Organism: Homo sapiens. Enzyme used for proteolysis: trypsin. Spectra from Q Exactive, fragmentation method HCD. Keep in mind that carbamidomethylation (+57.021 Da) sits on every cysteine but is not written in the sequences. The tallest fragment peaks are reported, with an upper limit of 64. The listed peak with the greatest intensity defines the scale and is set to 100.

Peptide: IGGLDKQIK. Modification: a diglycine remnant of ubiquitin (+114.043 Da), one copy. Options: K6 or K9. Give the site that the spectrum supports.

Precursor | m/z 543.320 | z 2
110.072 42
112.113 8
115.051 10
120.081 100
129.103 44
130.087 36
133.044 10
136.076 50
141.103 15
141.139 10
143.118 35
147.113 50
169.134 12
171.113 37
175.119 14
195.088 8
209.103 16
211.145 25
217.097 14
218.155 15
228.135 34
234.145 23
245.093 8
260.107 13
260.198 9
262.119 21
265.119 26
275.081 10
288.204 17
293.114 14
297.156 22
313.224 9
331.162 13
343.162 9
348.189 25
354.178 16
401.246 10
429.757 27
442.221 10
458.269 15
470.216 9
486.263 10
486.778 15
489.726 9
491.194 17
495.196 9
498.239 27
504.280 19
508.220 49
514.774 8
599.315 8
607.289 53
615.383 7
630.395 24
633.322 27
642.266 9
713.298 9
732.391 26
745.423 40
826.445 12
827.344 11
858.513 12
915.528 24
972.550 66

Site = K6; peptide = IGGLDK[+114.0429]QIK. Evidence: y1 at 147.113, y2 at 260.198 and b7 at 826.445. Fits K6. Does not fit K9.

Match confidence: firm
Peak labels:
y1-H2O: 129.103
y1-NH3: 130.087
a2: 143.118
y1: 147.113
b2: 171.113
b3: 228.135
y2: 260.198
int(GGLD): 343.162
y6^2: 429.757
y7^2: 458.269
y8^2: 486.778
int(LDK[+114.0429]Q): 599.315
y4: 630.395
y5: 745.423
b7: 826.445
y6: 858.513
y7: 915.528
y8: 972.550